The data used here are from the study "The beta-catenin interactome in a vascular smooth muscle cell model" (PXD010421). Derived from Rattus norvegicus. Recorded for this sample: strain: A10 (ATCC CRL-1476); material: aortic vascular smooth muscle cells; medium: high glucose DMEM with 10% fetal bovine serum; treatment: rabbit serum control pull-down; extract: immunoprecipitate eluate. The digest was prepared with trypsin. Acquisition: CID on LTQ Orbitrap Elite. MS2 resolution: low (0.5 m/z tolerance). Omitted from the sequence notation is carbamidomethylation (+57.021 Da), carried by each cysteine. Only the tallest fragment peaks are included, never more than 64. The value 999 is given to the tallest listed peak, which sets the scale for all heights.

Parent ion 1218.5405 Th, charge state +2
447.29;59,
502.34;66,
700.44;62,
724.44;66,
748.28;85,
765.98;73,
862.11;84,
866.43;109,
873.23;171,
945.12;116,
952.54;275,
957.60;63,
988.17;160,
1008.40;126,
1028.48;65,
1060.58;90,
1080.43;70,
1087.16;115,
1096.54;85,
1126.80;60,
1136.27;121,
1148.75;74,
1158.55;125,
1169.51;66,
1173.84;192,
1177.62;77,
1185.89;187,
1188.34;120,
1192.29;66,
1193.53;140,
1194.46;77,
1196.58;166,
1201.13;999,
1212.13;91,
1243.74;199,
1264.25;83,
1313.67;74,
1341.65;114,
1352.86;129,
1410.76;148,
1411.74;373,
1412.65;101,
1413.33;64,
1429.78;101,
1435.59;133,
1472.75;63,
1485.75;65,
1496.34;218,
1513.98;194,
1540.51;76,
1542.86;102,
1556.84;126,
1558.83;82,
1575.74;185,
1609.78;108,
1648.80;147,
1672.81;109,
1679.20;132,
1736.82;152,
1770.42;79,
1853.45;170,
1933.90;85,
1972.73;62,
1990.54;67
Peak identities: 748.28 (b7) | 1008.40 (b9) | 1313.67 (a12) | 1341.65 (y13 or b12) | 1411.74 (y14-17) | 1412.65 (y14-17 13C) | 1575.74 (y15)
Possible identities: {"(ac)-ADAFGDELFSVFEDDSTTAAGTK": "highly likely"}
Elemental formula: C106H154N24O42
Calculated monoisotopic mass: 2435.0652 Da
Error: +0.5 ppm
Intensity explained: 13%
Protein match: Exosome RNA helicase MTR4 (Mtrex, A0A8I5ZXU0)
Residues: 2-24
Protein's organism: Rattus norvegicus
Neutral mass: 2435.066 Da
Residues whose order the peaks leave open: A1-E7, S10-K23